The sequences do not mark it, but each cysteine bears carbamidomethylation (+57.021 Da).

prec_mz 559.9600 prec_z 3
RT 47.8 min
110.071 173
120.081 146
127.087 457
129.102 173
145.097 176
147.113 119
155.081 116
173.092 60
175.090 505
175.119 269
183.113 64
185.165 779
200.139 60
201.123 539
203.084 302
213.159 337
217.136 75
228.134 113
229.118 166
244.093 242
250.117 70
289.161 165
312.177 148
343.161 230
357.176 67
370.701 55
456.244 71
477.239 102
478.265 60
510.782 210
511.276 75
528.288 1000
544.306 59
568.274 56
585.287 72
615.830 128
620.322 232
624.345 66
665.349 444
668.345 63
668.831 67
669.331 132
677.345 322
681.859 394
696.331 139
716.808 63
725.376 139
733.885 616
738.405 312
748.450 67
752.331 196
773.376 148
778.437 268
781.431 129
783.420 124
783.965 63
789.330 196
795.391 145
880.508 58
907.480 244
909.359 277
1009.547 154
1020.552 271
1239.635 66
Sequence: AMIDQVLELHPGAQR, 0.90
Precursor error: -5.2 ppm
Share of listed intensity explained: 39%
Bonds covered: 9 of 14
Protein: Hexosaminidase D (HEXD, Q8WVB3)
Protein's organism: Homo sapiens
Precursor neutral mass: 1676.858 Da
Annotated peaks: 528.29: y5; 175.09: a2; 665.35: y6; 681.86: y12++; 738.41: y13++; 203.08: b2; 1020.55: y9; 175.12: y1; 778.44: y7; 907.48: y8; 343.16: int DQV; 510.78: y9++; 110.07: Imm-H; 615.83: y11-NH3++; 456.24: int IDQV; 357.18: int IDQ; 624.35: y11++

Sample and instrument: Source species: Homo sapiens. Dissociation method: HCD.